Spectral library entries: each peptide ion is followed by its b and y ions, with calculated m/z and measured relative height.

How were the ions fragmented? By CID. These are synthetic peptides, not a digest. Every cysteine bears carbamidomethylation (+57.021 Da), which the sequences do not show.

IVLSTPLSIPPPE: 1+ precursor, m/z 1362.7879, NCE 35
```
413.276  1 b4+
439.219  100 y4+
514.324  1 b5+
552.303  2 y5+
611.376  1 b6+
639.335  1 y6+
724.460  6 b7+
752.419  1 y7+
811.492  10 b8+
849.472  18 y8+
924.576  79 b9+
950.519  3 y9+
1021.629  4 b10+
1037.551  1 y10+
1118.682  1 b11+
1150.635  3 y11+
1215.735  3 b12+
1249.704  1 y12+
```

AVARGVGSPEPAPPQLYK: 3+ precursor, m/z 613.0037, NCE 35
```
228.140  1 b5++
242.150  1 b3+
276.163  1 y4++
277.674  1 b6++
310.176  1 y2+
349.701  1 b8++
373.216  11 y6++
398.227  3 b9++
398.251  3 b4+
423.260  1 y3+
455.272  1 b5+
457.261  100 y8++
462.749  19 b10++
511.275  5 b11++
546.793  13 b12++
551.319  1 y4+
554.341  4 b6+
570.308  18 y10++
595.320  3 b13++
642.335  2 y12++
648.372  1 y5+
691.869  1 y13++
698.394  16 b8+
707.875  1 b15++
720.380  1 y14++
745.424  22 y6+
764.418  2 b16++
795.447  1 b9+
798.431  1 y15++
816.461  2 y7+
833.949  2 y16++
845.949  3 b17++
883.483  1 y17++
913.514  28 y8+
924.490  36 b10+
1021.543  1 b11+
1042.557  1 y9+
1092.580  2 b12+
1139.609  1 y10+
1189.632  1 b13+
1283.663  1 y12+
```

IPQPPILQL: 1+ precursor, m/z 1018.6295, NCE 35
```
339.203  1 b3+
373.245  1 y3+
436.255  1 b4+
486.329  1 y4+
533.308  2 b5+
583.381  3 y5+
646.392  10 b6+
680.434  100 y6+
759.476  14 b7+
808.493  2 y7+
887.535  16 b8+
905.545  10 y8+
```

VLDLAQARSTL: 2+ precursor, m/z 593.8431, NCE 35
```
213.160  17 b2+
233.150  9 y2+
320.182  13 y3+
328.187  48 b3+
430.253  1 y8++
434.256  7 b8++
441.271  25 b4+
476.283  65 y4+
487.767  6 y9++
512.308  56 b5+
528.296  100 b10++
544.309  10 y10++
547.320  78 y5+
640.366  40 b6+
675.378  99 y6+
711.404  38 b7+
746.416  87 y7+
859.500  23 y8+
867.505  61 b8+
954.537  26 b9+
974.527  79 y9+
1055.584  11 b10+
1087.611  2 y10+
```

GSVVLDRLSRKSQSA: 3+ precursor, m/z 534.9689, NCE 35
```
177.087  3 y2+
244.129  7 b3+
305.146  1 y3+
343.198  6 b4+
364.208  1 b7++
382.206  3 y7++
392.178  1 y4+
420.751  7 b8++
456.282  5 b5+
464.267  8 b9++
516.799  73 y9++
520.273  12 y5+
542.317  2 b10++
571.309  11 b6+
574.313  20 y10++
606.365  8 b11++
630.855  98 y11++
649.881  2 b12++
676.374  5 y6+
680.389  100 y12++
713.910  35 b13++
727.410  3 b7+
729.923  32 y13++
757.426  10 b14++
763.406  3 y7+
773.439  6 y14++
840.494  2 b8+
876.490  1 y8+
927.526  1 b9+
1298.754  1 b12+
```

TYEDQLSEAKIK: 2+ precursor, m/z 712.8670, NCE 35
```
260.197  13 y2+
265.118  23 b2+
338.205  1 y6++
388.292  11 y3+
394.161  8 b3+
458.777  4 y8++
459.329  36 y4+
509.188  25 b4+
516.290  11 y9++
580.812  100 y10++
588.372  20 y5+
637.246  9 b5+
662.343  30 y11++
675.404  98 y6+
750.330  15 b6+
788.488  54 y7+
837.362  3 b7+
916.546  62 y8+
966.405  9 b8+
1031.573  72 y9+
1037.442  16 b9+
1160.616  74 y10+
1165.537  11 b10+
1278.621  37 b11+
```

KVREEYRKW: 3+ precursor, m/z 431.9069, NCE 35
```
167.100  1 y2++
205.097  9 y1+
228.171  1 b2+
245.150  1 y3++
257.161  2 b4++
321.682  2 b5++
326.682  100 y4++
333.192  2 y2+
391.203  12 y5++
403.214  1 b6++
455.725  1 y6++
481.264  15 b7++
489.293  2 y3+
513.314  5 b4+
533.775  12 y7++
583.309  70 y8++
642.357  11 b5+
652.357  3 y4+
781.399  2 y5+
805.420  1 b6+
910.442  1 y6+
1089.616  1 b8+
```